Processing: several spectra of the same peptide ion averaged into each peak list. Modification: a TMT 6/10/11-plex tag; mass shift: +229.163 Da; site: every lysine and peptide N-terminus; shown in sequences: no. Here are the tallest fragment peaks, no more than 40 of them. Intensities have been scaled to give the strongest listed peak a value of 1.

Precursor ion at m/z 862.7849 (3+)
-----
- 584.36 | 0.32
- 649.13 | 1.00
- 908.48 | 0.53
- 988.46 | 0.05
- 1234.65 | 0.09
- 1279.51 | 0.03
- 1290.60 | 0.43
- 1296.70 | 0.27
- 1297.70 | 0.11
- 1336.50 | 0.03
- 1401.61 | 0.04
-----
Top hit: YRVENLYEGPLDDVYATAIR, possible, 60%
Ion assignments:
-----
- 584.36 | 0.32 "b7²⁺"
- 649.13 | 1.00 "b8²⁺"
- 908.48 | 0.53 "y8"
- 988.46 | 0.05 "n/a"
- 1234.65 | 0.09 "n/a"
- 1279.51 | 0.03 "b8-NH3"
- 1290.60 | 0.43 "y12"
- 1296.70 | 0.27 "b8"
- 1297.70 | 0.11 "b8 iso1"
- 1336.50 | 0.03 "b9-NH3"
- 1401.61 | 0.04 "y13-H2O"
-----

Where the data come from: Source species: Zea mays. Fragmented using CID. The fragment scans are low resolution (about ±0.5 m/z).